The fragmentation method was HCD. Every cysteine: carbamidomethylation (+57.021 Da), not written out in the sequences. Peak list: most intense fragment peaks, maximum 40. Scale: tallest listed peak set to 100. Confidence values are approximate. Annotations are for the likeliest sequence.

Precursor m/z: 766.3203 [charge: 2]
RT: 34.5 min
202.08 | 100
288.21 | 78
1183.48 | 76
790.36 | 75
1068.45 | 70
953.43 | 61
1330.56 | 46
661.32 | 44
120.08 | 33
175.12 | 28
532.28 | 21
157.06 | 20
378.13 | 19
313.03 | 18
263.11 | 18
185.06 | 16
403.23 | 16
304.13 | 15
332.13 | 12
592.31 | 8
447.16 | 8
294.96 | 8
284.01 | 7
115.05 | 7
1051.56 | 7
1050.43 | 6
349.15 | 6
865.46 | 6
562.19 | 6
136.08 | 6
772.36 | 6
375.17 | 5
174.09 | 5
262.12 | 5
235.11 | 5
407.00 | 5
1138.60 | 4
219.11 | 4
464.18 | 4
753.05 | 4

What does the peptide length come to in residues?
12 residues.

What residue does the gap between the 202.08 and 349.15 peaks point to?
Observed difference: 147.07. Matching residue: phenylalanine (F). Residue mass: 147.07.

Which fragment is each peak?
120.08 immonium F; 136.08 immonium Y; 174.09 a2; 175.12 y1; 185.06 b2-NH3; 202.08 b2; 235.11 int FD-CO; 262.12 int NF; 263.11 int FD; 288.21 y2; 332.13 b3-NH3; 349.15 b3; 378.13 int FDD; 403.23 y3; 447.16 b4-NH3; 464.18 b4; 532.28 y4; 562.19 b5-NH3; 661.32 y5; 772.36 y6-H2O; 790.36 y6; 953.43 y7; 1050.43 y8-H2O; 1068.45 y8; 1183.48 y9; 1330.56 y10

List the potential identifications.
SNFDDYEEEDIR [99%]

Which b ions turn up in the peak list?
b2, b3 and b4.